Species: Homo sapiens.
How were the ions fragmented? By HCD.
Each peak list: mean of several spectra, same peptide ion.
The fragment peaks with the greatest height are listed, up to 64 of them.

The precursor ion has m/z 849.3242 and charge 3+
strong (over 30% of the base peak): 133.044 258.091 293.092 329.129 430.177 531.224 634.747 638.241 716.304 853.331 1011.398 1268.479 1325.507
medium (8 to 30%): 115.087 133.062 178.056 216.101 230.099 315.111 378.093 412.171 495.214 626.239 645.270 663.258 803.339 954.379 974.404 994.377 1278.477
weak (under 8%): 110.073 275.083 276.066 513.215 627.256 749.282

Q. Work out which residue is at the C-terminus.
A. Asparagine, symbol N.

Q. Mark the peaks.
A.
y(1) +N: 133.062
y(2) +C[Carbamidomethyl]: 293.092
y(5) +KGC[Carbamidomethyl]: 638.241
y(7) +SQ: 853.331
y(8) +T: 954.379
y(9) +G: 1011.398
y(11) +PC[Carbamidomethyl]: 1268.479
y(11)++: 634.747
y(12) +G: 1325.507
y(12)++: 663.258
b(2) +PC[Carbamidomethyl]: 258.091
b(3) +A: 329.129
b(4) +T: 430.177
b(5) +T: 531.224
b(6) +N: 645.270
b(7) +A: 716.304
b(8) +S: 803.339
b(10) +GN: 974.404
b(13) +SC[Carbamidomethyl]G: 1278.477
y(2)-H2O: 275.083
y(2)-NH3: 276.066
y(9)-NH3: 994.377
y(11)-NH3++: 626.239
b(4)-H2O: 412.171
b(5)-H2O: 513.215
b(6)-H2O: 627.256
a(2): 230.099
internal TN: 216.101
internal C[Carbamidomethyl]GP: 315.111
internal GC[Carbamidomethyl]C[Carbamidomethyl]: 378.093
imm(C(cam)): 133.044

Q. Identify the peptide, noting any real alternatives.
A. PC[Carbamidomethyl]ATTNASGNSC[Carbamidomethyl]GPC[Carbamidomethyl]GTSQKGC[Carbamidomethyl]C[Carbamidomethyl]N (high, 99%)